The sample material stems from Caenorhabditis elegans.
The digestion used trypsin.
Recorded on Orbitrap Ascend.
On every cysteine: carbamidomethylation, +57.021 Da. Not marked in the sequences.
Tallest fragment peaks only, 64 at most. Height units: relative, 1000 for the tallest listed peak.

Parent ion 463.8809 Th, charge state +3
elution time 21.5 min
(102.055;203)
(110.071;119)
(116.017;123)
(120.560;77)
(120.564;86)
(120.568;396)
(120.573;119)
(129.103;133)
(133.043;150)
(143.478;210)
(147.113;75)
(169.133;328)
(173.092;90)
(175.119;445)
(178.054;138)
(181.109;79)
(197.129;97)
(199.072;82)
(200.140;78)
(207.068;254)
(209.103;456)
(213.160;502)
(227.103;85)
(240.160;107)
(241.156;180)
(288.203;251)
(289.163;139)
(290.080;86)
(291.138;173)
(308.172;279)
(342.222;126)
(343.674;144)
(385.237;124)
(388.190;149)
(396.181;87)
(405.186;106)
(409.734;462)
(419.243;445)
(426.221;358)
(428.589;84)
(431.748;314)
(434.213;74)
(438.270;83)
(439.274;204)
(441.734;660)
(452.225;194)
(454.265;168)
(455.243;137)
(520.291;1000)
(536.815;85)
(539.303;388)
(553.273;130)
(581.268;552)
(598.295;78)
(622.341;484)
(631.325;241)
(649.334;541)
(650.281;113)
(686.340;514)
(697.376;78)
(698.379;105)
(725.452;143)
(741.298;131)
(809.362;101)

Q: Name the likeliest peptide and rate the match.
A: AHVSGECETMLR
Chance of being right: 99%

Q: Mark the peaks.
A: 102.055 = E immonium, 110.071 = H immonium, 133.043 = C(cam) immonium, 175.119 = y1, 181.109 = a2, 209.103 = b2, 288.203 = y2, 291.138 = b6(2+), 308.172 = b3, 396.181 = y6-18(2+), 405.186 = y6(2+), 419.243 = y3, 434.213 = b5-18, 452.225 = b5, 520.291 = y4, 553.273 = a6, 581.268 = b6, 631.325 = y5-18, 649.334 = y5, 741.298 = b7, 809.362 = y6

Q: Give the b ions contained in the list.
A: b2, b3, b5, b6 and b7.

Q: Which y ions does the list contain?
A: y1, y2, y3, y4, y5 and y6.

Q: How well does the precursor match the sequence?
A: The calculated m/z is 463.8798, so the error is +2.3 ppm.

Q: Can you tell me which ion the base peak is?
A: m/z 520.291 is y4: the last 4 residues (TMLR), charge 1+.